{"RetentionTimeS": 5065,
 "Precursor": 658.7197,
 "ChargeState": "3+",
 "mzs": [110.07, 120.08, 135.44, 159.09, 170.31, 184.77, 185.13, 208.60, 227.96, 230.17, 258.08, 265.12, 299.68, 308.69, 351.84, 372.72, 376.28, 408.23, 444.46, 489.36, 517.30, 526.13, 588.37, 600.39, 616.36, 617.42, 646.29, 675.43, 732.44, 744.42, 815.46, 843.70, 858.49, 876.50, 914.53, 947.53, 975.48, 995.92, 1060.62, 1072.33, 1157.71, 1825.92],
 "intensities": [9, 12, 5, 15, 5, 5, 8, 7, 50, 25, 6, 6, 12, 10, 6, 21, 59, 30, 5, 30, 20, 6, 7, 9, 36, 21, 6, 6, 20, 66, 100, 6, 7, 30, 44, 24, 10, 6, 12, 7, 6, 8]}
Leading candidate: [TMT6plex]-WTVQAVLAGSDQLK[TMT6plex]
Estimated probability: 99%
Elemental formula: C84[13C]8H150N20[15N]2O25
Calculated mass: 1973.1352 Da
Precursor mass error: +1.1 ppm
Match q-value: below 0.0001
From protein: Eukaryotic translation initiation factor 3 subunit D-1 (eIF3d1, Q9VCK0)
Species: Drosophila melanogaster
Residues the ladder does not order: W1-T2, G9-S10
Peak annotations: 159.09 -> imm W | 185.13 -> int(LA) | 230.17 -> whole tag | 376.28 -> y1 | 489.36 -> y2 | 517.30 -> b2 | 588.37 -> a3 | 600.39 -> y3-NH3 | 616.36 -> b3 | 617.42 -> y3 | 732.44 -> y4 | 744.42 -> b4 | 815.46 -> b5 | 858.49 -> y6-H2O | 876.50 -> y6 | 914.53 -> b6 | 947.53 -> y7 | 1060.62 -> y8

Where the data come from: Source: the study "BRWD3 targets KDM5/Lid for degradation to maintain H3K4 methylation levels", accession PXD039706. The biological source of the sample is Drosophila melanogaster. Recorded for this sample: material: embryos; time: 18-24 h after egg laying; extract: anti-HA immunoprecipitation; mixed conditions: BRWD3-HA IP and Oregon-R control IP, 3 replicates each. Enzyme used for proteolysis: trypsin. Instrument and fragmentation method: Orbitrap Fusion, HCD.